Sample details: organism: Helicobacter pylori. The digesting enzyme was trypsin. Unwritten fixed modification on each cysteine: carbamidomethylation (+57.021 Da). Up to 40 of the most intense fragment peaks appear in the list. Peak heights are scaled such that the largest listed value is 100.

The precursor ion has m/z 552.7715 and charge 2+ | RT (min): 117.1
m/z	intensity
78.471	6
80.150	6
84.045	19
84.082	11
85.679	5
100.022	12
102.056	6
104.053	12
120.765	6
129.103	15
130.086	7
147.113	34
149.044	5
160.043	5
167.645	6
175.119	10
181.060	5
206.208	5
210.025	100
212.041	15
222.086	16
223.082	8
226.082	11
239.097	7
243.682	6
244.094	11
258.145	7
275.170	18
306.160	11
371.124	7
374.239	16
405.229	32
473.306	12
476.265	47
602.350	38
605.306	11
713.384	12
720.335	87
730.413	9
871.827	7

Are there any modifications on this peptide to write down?
No.

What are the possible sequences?
ENMQEVVQK
Confidence: confident
Alternative assignments: none found

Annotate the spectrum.
- 84.045: immonium E-H2O
- 84.082: immonium K-NH3
- 102.056: a1
- 104.053: immonium M
- 129.103: y1-H2O
- 130.086: y1-NH3
- 147.113: y1
- 226.082: b2-H2O
- 244.094: b2
- 258.145: y2-NH3
- 275.170: y2
- 374.239: y3
- 473.306: y4
- 602.350: y5
- 713.384: y6-NH3
- 730.413: y6

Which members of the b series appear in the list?
b2.

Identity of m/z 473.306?
m/z: 473.306 | Ion: y4 | Description: the last 4 residues (VVQK), charge 1+